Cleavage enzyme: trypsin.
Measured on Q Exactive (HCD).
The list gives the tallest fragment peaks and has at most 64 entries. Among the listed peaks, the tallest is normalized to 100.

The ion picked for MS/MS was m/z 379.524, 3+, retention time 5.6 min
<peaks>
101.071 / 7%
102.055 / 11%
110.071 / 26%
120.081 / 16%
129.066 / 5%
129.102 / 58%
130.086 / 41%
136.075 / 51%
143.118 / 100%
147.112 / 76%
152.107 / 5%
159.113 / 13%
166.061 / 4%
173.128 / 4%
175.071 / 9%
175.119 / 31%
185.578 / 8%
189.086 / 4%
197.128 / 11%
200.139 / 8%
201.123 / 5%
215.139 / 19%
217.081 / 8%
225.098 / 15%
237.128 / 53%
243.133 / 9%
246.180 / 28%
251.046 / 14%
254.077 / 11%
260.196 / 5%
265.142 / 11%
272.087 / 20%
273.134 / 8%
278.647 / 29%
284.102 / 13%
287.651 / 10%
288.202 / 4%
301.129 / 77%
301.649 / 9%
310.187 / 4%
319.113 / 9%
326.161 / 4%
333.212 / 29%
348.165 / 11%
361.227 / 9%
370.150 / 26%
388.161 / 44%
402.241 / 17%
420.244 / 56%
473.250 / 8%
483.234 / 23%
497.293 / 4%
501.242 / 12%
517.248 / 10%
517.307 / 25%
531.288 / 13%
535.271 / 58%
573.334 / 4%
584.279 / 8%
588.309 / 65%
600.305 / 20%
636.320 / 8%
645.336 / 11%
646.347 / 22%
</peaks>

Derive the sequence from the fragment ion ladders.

The uncharged mass of the precursor at m/z 379.524 (3+) is 1135.550 Da.

We read the y series from the C-terminus, starting from water plus a proton (19.018):
y1 147.112: +128.094 = K
y2 246.180: +99.068 = V
y3 333.212: +87.032 = S
y4 420.244: +87.032 = S
y5 535.271: +115.027 = D
y6 636.320: +101.049 = T
From the end of the y ladder to the whole peptide (MH+): 500.24 = a gap, not read here

Reading from the N-terminal end, the b series starts at a proton (1.007):
b2 301.129: +300.122 = a gap that fits H + Y, or N + W (order open)
b3 388.161: +87.032 = S
b4 501.242: +113.081 = L/I

From these steps alone: [gap 300.122]SLTDSSVK. L = Leu or Ile.

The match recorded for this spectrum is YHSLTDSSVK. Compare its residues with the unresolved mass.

- YH: calculated 300.122, observed 300.122
Whole peptide: calculated 1135.551 Da, measured 1135.550.

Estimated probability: 0.99
Explained peaks: 147.11 (y1); 246.18 (y2); 333.21 (y3); 420.24 (y4); 535.27 (y5); 636.32 (y6); 301.13 (b2); 388.16 (b3); 501.24 (b4); 301.65 (b5++); 129.10 (y1-H2O); 130.09 (y1-NH3); 370.15 (b3-H2O); 185.58 (b3-H2O++); 483.23 (b4-H2O); 584.28 (b5-H2O); 273.13 (a2); 473.25 (a4); 173.13 (internal SL-CO); 175.07 (internal SS); 189.09 (internal TD-CO); 197.13 (internal LT-H2O); 201.12 (internal SL); 215.14 (internal LT); 217.08 (internal TD); 225.10 (internal HS); 110.07 (H immonium); 136.08 (Y immonium)